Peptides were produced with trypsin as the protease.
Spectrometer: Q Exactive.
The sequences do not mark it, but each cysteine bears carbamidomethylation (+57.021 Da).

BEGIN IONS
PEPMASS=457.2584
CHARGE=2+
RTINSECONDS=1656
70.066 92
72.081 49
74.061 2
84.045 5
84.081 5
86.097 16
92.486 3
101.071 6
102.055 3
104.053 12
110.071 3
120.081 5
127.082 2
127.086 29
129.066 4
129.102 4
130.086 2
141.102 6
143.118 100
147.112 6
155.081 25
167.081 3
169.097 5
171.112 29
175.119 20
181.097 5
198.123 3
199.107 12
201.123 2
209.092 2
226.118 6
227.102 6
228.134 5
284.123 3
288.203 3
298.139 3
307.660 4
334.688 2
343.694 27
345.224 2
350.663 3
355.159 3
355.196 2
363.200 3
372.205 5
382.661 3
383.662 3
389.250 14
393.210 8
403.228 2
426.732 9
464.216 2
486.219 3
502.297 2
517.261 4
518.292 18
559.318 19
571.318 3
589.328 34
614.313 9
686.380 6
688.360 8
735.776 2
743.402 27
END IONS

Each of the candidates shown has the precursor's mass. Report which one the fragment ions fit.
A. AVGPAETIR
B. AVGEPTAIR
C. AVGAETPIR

Option A, AVGPAETIR.

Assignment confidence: confident
Assigned peaks: 175.119 y1+; 288.203 y2+; 389.250 y3+; 518.292 y4+; 589.328 y5+; 686.380 y6+; 343.694 y6++; 743.402 y7+; 372.205 y7++; 171.112 b2+; 228.134 b3+; 571.318 y5-H2O+; 334.688 y6-H2O++; 363.200 y7-H2O++; 143.118 a2+; 127.086 internal-GP-CO; 141.102 internal-PA-CO; 155.081 internal-GP; 169.097 internal-PA; 226.118 internal-GPA; 298.139 internal-PAE; 355.159 internal-GPAE; 70.066 Imm-P; 72.081 Imm-V; 74.061 Imm-T; 84.045 Imm-E-H2O; 86.097 Imm-L/I; 102.055 Imm-E